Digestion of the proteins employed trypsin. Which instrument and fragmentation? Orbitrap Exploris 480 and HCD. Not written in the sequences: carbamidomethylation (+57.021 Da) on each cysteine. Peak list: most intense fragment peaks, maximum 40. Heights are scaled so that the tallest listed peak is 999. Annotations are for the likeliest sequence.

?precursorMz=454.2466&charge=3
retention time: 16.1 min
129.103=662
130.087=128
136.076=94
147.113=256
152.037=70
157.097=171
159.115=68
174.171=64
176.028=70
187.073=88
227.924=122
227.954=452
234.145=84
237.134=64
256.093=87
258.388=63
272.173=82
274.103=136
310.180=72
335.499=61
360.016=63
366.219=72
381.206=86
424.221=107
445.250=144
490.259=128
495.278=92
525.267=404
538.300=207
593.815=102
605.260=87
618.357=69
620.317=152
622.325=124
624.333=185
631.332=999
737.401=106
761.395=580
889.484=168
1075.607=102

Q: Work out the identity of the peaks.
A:
* 631.332 = y_12++
* 129.103 = a_2
* 761.395 = y_7
* 525.267 = y_5
* 147.113 = y_1
* 538.300 = y_10++
* 624.333 = y_6
* 157.097 = b_2
* 889.484 = y_8
* 445.250 = y_8++
* 274.103 = internal-GES
* 130.087 = y_1-NH3
* 622.325 = y_12-H2O++
* 424.221 = y_4
* 737.401 = b_7
* 1075.607 = y_10
* 593.815 = y_11-H2O++
* 136.076 = Imm-Y
* 187.073 = internal-GE
* 256.093 = internal-GES-H2O
* 381.206 = y_7++
* 310.180 = y_2
* 237.134 = internal-HV

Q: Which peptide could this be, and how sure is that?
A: VGESVKHVTGGYK
Match confidence: secure, 99%

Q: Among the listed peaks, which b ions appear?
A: b2 and b7.

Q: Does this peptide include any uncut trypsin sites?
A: 1 skipped, after K6.